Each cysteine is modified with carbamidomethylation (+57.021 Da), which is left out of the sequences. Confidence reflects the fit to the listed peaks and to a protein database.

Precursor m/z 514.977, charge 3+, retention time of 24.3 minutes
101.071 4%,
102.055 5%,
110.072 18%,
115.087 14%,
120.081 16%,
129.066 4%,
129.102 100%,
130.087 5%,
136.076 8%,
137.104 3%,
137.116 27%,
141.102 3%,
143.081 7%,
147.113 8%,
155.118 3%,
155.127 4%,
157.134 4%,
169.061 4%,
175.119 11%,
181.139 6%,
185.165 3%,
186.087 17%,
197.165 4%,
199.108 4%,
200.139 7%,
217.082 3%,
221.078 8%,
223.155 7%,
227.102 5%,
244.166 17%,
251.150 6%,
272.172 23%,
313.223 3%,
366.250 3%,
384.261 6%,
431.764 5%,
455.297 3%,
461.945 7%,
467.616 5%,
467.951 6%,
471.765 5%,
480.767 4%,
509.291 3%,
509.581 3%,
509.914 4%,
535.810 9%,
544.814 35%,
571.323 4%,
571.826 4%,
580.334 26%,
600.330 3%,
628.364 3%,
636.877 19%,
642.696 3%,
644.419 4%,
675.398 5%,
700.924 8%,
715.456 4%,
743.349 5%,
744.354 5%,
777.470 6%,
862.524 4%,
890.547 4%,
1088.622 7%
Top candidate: AAKLAPEFAKRNVK - almost certain, 99%
Formula: C70H119N21O18
Explained intensity: 55%
Bond coverage: 8 of 13
Protein: Peroxiredoxin-6 (PRDX6, P30041)
Taxon: Homo sapiens
Identified fragments:
102.06: E immonium
115.09: a2
120.08: F immonium
129.10: y1-H2O
130.09: y1-NH3
143.08: b2
147.11: y1
313.22: internal AKL
366.25: b4-H2O
384.26: b4
431.76: y7^2
455.30: b5
467.62: y12^3
467.95: y12^3+i
535.81: y9-H2O^2
544.81: y9^2
571.32: y10-H2O^2
571.83: y10-NH3^2
580.33: y10^2
628.36: y11-NH3^2
636.88: y11^2
644.42: y5
700.92: y12^2
715.46: y6
862.52: y7
1088.62: y9

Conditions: Sampled organism(s): Homo sapiens. Sample conditions: material: cell lysate; method: SILAC, Q Exactive; silac pair: MCF-10A vs MCF-7. Proteolysis: trypsin. Fragmentation technique: HCD.